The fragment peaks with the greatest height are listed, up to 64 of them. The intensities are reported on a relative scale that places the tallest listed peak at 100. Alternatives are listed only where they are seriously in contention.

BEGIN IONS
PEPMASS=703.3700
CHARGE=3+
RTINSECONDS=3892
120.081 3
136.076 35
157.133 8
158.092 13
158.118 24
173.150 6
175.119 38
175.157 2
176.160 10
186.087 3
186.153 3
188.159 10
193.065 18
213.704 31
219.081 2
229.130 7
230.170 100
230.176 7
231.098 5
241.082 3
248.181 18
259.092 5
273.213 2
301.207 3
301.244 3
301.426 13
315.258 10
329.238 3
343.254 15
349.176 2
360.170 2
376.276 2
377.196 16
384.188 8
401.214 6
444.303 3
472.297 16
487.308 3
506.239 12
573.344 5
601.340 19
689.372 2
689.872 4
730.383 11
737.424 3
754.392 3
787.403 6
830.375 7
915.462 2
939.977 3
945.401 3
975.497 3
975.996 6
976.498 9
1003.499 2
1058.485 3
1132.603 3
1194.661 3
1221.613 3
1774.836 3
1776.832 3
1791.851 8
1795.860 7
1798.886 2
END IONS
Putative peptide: (tmt)-LEEEGQSLK(tmt)EEMAR as its M+1 isotope
Assignment confidence: outside chance, 35%
Other possibilities: (tmt)-LEEEGQ(deam)SLK(tmt)EEMAR, outside chance, 25%; something else, uncertain, 40%
A deamidated peptide is hard to tell from a heavier isotope of the unmodified one.
Fragment assignments (first sequence): y(1) (175.12), y(3) (377.20), y(4) (506.24), y(10)++ (689.37), b(1) (343.25), b(2) (472.30), b(3) (601.34), b(4) (730.38), b(5) (787.40), b(6) (915.46), y(1)-NH3 (158.09), y(2)-NH3 (229.13), y(3)-NH3 (360.17), a(1) (315.26), a(2) (444.30), a(3) (573.34), tag ion (230.17), y(10)++ M+1 (689.87)

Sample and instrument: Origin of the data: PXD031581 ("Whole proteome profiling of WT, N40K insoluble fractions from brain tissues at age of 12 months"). The sample under study is from Mus musculus. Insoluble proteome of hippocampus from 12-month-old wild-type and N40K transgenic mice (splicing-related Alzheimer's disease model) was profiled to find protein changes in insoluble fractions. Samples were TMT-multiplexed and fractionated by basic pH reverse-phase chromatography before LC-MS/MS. The sample: run type: fraction series; material: hippocampus; time: 12 months of age; extract: RIPA-insoluble fraction (8 M urea, 2% SDS); tmt mix: wild type and N40K transgenic; fraction: 29. Proteolysis was carried out with trypsin. Fragmentation by HCD; spectra measured on Q Exactive HF.